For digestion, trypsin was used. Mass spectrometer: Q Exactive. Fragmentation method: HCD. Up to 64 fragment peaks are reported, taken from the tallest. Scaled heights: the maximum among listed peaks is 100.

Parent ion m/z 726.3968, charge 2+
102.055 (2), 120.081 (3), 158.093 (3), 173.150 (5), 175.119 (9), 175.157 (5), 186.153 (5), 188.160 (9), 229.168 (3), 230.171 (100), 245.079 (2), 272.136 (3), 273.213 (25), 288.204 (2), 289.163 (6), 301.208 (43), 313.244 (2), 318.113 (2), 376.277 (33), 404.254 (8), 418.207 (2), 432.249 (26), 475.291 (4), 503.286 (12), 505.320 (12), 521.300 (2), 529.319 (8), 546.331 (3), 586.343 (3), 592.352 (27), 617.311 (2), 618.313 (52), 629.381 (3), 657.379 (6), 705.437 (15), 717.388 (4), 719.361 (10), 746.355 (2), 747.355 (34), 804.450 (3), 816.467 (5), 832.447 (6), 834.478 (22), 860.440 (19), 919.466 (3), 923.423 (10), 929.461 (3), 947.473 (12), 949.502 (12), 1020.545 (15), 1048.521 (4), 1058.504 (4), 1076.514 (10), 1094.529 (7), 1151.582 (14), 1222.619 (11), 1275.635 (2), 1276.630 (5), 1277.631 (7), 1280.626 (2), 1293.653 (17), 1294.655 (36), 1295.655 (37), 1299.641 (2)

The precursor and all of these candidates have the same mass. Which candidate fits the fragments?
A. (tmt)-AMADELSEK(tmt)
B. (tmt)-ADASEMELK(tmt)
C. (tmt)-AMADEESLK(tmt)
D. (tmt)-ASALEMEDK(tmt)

A, that is, (tmt)-AMADELSEK(tmt).

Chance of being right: 99%
Identified fragments: y1 +K(tmt) at 376.277 | y2 +E at 505.320 | y3 +S at 592.352 | y4 +L at 705.437 | y5 +E at 834.478 | y6 +D at 949.502 | y7 +A at 1020.545 | y8 +M at 1151.582 | b1 +(tmt)-A at 301.208 | b2 +M at 432.249 | b3 +A at 503.286 | b4 +D at 618.313 | b5 +E at 747.355 | b6 +L at 860.440 | b7 +S at 947.473 | b8 +E at 1076.514 | y5-H2O at 816.467 | b7-H2O at 929.461 | b8-H2O at 1058.504 | a1 at 273.213 | a2 at 404.254 | a3 at 475.291 | a5 at 719.361 | a6 at 832.447 | a8 at 1048.521 | precursor-H2O 2+ at 717.388 | internal DE at 245.079 | internal MAD at 318.113 | E immonium at 102.055 | cleaved tag at 230.171